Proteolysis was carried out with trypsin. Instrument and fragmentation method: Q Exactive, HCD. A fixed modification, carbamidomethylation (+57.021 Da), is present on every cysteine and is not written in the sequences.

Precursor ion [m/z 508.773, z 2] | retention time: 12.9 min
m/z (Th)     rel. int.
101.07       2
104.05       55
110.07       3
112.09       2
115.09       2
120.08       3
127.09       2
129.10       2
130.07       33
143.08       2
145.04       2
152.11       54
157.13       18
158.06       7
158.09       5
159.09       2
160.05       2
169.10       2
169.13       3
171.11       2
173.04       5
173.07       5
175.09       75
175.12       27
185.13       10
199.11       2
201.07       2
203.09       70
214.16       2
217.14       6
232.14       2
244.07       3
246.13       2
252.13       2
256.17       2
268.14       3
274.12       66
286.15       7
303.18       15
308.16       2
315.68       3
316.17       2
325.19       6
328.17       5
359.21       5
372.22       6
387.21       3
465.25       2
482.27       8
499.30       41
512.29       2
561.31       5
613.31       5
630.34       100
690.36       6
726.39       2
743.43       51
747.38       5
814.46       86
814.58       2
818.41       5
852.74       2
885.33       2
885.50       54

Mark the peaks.
m/z 175.12: y1 +R
m/z 303.18: y2 +Q
m/z 499.30: y3 +K[+68.0262]
m/z 630.34: y4 +M
m/z 315.68: y4++
m/z 743.43: y5 +L
m/z 372.22: y5++
m/z 814.46: y6 +A
m/z 885.50: y7 +A
m/z 203.09: b2 +MA
m/z 274.12: b3 +A
m/z 387.21: b4 +L
m/z 158.09: y1-NH3
m/z 286.15: y2-NH3
m/z 482.27: y3-NH3
m/z 613.31: y4-NH3
m/z 726.39: y5-NH3
m/z 175.09: a2
m/z 246.13: a3
m/z 359.21: a4
m/z 115.09: internal-AA-CO
m/z 143.08: internal-AA
m/z 157.13: internal-AL-CO
m/z 185.13: internal-AL
m/z 256.17: internal-AAL
m/z 316.17: internal-ALM
m/z 325.19: internal-K[+68.0262]Q
m/z 328.17: internal-MK[+68.0262]
m/z 512.29: internal-ALMK[+68.0262]
m/z 101.07: imm Q
m/z 104.05: imm M
m/z 112.09: imm R-NH3

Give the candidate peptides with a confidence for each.
MAALMK[+68.0262]QR, probability 99%

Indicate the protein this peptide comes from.
Transketolase 1 (tktA, P27302), residues 447 to 454.

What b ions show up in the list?
b2, b3 and b4.